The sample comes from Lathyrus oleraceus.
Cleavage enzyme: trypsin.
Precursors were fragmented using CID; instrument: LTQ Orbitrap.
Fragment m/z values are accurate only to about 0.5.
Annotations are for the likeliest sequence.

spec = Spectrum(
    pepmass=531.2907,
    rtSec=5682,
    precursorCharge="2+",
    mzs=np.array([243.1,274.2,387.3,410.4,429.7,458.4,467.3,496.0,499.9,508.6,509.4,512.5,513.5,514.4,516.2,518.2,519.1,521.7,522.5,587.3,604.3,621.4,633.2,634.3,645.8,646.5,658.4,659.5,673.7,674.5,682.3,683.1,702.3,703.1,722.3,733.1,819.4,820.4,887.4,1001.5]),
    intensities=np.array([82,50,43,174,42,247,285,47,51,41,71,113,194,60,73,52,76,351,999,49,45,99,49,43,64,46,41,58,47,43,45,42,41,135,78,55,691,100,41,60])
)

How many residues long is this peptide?
It contains 10 residues.

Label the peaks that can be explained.
274.2 = y2, 387.3 = y3, 458.4 = y4, 621.4 = y5, 819.4 = y7, 410.4 = y7 2+, 467.3 = y8 2+, 243.1 = b3, 887.4 = b9, 587.3 = b6-NH3, 658.4 = b7-NH3, 522.5 = p-H2O 2+, 820.4 = y7 isotope

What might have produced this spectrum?
#1 AGNPTYALVR [0.99]

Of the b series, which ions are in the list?
b3 and b9.

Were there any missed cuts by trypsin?
None present.

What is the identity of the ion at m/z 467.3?
The peak at m/z 467.3 comes from y8 2+, that is, the last 8 residues (NPTYALVR), charge 2+.